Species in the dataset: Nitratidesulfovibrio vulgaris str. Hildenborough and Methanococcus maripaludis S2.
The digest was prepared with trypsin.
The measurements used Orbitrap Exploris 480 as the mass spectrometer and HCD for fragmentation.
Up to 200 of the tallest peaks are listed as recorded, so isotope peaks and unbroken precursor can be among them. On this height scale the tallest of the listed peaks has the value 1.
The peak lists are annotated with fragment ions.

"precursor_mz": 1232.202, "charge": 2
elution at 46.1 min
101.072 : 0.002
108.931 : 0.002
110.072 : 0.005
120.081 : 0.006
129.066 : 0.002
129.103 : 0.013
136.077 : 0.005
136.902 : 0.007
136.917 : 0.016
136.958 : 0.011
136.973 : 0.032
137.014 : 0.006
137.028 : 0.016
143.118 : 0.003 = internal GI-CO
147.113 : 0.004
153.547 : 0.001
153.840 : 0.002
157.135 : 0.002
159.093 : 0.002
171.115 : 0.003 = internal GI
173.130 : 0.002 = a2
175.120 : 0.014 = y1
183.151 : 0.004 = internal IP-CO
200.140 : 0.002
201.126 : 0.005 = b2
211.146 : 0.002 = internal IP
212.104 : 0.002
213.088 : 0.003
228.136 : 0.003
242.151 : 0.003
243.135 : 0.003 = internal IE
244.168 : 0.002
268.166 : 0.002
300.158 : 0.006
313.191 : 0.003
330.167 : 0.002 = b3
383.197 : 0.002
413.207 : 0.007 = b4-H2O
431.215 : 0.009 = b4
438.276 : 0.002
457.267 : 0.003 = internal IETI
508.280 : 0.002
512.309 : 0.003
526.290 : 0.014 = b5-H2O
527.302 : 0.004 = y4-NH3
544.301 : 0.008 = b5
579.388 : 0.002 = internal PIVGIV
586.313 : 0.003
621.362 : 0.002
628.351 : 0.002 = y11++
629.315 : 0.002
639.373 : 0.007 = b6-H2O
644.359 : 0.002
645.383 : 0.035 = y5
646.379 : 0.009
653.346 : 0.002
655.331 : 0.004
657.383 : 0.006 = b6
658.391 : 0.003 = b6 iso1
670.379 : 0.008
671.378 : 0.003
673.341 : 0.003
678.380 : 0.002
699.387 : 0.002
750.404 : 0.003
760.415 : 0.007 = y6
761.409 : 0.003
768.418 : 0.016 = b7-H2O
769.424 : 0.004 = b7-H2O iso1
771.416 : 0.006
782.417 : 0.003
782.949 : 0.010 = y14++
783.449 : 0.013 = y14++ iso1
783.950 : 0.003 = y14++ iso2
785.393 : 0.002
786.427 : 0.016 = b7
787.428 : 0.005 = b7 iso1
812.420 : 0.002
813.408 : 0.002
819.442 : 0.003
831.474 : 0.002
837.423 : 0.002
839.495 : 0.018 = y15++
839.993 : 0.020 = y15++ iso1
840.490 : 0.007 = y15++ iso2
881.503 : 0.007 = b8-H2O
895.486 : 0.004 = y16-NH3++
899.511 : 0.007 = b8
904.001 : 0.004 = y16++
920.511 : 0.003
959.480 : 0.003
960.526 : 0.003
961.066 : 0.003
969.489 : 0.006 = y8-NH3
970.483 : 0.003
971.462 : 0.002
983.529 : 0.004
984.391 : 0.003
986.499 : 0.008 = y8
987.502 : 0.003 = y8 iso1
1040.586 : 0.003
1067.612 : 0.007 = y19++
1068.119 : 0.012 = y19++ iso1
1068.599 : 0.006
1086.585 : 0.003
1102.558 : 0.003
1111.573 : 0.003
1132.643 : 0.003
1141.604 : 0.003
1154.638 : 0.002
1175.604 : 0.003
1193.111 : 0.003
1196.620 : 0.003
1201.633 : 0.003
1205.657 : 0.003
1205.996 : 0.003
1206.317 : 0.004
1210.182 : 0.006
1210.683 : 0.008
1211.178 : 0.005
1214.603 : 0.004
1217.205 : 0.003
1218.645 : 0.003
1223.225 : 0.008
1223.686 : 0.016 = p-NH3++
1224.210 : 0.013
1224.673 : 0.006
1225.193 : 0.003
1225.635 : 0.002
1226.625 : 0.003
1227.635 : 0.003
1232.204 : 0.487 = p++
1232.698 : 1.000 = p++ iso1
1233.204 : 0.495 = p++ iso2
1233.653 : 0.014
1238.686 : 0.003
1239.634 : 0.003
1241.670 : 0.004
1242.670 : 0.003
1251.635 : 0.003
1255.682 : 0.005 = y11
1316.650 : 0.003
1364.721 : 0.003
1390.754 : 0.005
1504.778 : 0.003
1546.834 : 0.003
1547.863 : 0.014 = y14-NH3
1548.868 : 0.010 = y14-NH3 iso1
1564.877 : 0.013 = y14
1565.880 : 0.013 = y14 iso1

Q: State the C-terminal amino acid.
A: It is arginine (R).

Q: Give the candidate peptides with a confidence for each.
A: SIETILEIPIVGIVPEDTNVRR (very high)
Probably mixed in: DAIIVVNLSGRGDKDVAQIEEMVSNGLVTPPAMVR/3 at m/z 1231.99, with b3 300.16, b5 512.31, y7 771.42, y11 1154.64, y12 1241.67